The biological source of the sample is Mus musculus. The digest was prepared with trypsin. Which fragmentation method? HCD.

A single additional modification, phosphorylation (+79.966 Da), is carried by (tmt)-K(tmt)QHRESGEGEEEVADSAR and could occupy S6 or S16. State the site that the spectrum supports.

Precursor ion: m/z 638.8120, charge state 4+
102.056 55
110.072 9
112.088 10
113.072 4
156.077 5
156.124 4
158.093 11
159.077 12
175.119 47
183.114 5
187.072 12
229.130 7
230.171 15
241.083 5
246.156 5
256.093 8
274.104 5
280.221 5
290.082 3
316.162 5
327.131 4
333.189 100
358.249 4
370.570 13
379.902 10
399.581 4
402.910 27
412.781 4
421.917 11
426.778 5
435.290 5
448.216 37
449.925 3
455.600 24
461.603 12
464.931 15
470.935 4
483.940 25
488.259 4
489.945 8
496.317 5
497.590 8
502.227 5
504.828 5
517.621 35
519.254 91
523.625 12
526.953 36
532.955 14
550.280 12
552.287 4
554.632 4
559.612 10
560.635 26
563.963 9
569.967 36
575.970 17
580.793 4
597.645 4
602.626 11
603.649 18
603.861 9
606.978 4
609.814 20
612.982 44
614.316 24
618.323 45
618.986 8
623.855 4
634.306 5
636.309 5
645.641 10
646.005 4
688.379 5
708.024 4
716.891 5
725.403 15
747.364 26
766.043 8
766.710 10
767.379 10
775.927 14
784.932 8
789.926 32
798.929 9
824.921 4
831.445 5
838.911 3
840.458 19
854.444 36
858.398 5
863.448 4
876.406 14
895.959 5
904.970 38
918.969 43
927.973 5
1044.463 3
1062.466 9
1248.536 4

S6 is the modified position, so the peptide reads (tmt)-K(tmt)QHRES(ph)GEGEEEVADSAR. Checked against y3 at 333.189, y5 at 519.254 and y6 at 618.323: S6 fits, no fit for S16.

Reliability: very high, 99%
Annotated peaks: 175.119: y1; 246.156: y2; 333.189: y3; 448.216: y4; 519.254: y5; 618.323: y6; 747.364: y7; 876.406: y8; 1062.466: y10; 1248.536: y12; 358.249: b2(2+); 426.778: b3(2+); 504.828: b4(2+); 379.902: b5(3+); 497.590: b8(3+); 838.911: b10(2+); 559.612: b10(3+); 602.626: b11(3+); 645.641: b12(3+); 158.093: y1-NH3; 229.130: y2-NH3; 316.162: y3-NH3; 502.227: y5-NH3; 858.398: y8-H2O; 1044.463: y10-H2O; 496.317: b4-NH3(2+); 603.861: b6-H3PO4(2+); 725.403: b9-H3PO4(2+); 789.926: b10-H3PO4(2+); 854.444: b11-H3PO4(2+); 918.969: b12-H3PO4(2+); 614.316: p-H3PO4(4+); 634.306: p-H2O(4+); 159.077: int. SA; 187.072: int. GE; 256.093: int. ADS-H2O; 274.104: int. ADS; 102.056: immonium E; 110.072: immonium H; 112.088: immonium R-NH3; 230.171: intact tag